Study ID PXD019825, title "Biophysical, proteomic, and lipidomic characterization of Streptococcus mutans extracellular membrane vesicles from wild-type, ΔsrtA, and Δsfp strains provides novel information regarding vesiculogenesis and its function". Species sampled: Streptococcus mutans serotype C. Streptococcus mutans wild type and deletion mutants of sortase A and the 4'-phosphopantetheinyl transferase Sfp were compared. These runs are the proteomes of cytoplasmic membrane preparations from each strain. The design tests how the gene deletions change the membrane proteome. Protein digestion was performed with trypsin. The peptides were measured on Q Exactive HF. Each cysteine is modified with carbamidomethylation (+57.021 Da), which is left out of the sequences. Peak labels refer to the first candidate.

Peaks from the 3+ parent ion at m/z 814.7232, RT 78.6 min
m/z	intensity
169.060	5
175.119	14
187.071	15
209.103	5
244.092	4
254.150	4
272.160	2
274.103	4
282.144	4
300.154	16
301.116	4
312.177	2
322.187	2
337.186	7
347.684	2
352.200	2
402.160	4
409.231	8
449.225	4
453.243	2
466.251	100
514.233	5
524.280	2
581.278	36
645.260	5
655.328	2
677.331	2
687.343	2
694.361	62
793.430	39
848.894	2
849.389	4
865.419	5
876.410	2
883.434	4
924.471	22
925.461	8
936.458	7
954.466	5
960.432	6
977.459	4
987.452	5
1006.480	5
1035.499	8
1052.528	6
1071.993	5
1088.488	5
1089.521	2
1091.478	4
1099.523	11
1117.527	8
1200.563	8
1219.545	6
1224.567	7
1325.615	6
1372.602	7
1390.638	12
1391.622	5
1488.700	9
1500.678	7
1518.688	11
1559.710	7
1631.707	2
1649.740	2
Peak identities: 175.119 is y1, 312.177 is y2, 409.231 is y3, 466.251 is y4, 581.278 is y5, 694.361 is y6, 347.684 is y6(2+), 793.430 is y7, 924.471 is y8, 1052.528 is y9, 1224.567 is y11, 1325.615 is y12, 1488.700 is y13, 1559.710 is y14, 848.894 is y15(2+), 1006.480 is y18(2+), 1071.993 is y19(2+), 187.071 is b2, 300.154 is b3, 883.434 is b8, 954.466 is b9, 1117.527 is b10, 1390.638 is b13, 1518.688 is b14, 1649.740 is b15, 449.225 is y4-17, 677.331 is y6-17, 1035.499 is y9-17, 169.060 is b2-18, 282.144 is b3-18, 514.233 is b5-18, 865.419 is b8-18, 936.458 is b9-18, 1099.523 is b10-18, 1200.563 is b11-18, 1372.602 is b13-18, 1500.678 is b14-18, 1631.707 is b15-18, 272.160 is a3, 209.103 is internal-HA, 244.092 is internal-DQ, 274.103 is internal-TGD, 301.116 is internal-GDQ, 322.187 is internal-IHA, 402.160 is internal-TGDQ, 453.243 is internal-TTIH
Sequence: EGLMTTIHAYTGDQMVLDGPHR, 0.99
Mods: none
Elemental formula: C104H164N30O34S2
Calculated mass: 2441.1468 Da
Cleavages seen: 17 of 21
Protein match: Glyceraldehyde-3-phosphate dehydrogenase (gapC, Q8DVV3)
Organism: Streptococcus mutans
Measured neutral mass: 2441.148 Da